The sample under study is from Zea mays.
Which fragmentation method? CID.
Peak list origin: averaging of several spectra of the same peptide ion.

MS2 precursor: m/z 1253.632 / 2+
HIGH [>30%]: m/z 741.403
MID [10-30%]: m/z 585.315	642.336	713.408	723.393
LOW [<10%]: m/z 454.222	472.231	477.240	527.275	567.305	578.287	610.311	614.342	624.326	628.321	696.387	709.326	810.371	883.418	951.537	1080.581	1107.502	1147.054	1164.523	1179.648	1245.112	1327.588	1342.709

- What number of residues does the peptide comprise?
  Its length is 24 residues.

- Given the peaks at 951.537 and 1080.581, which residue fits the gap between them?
  The gap equals 129.044 and corresponds to glutamate (E), which has a residue mass of 129.043.

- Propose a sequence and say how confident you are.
  TLGAELGVPIEVYGPEATMTGIC(cam)K
Conf.: confident

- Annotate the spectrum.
  477.24,y4+
578.29,y5+
709.33,y6+
810.37,y7+
1107.50,y10+
1164.52,y11+
1327.59,y12+
883.42,y16++
472.23,b5+
585.32,b6+
642.34,b7+
741.40,b8+
951.54,b10+
1080.58,b11+
1179.65,b12+
1342.71,b13+
454.22,b5-H2O+
567.31,b6-H2O+
624.33,b7-H2O+
723.39,b8-H2O+
614.34,a7+
713.41,a8+
1245.11,prec-NH3++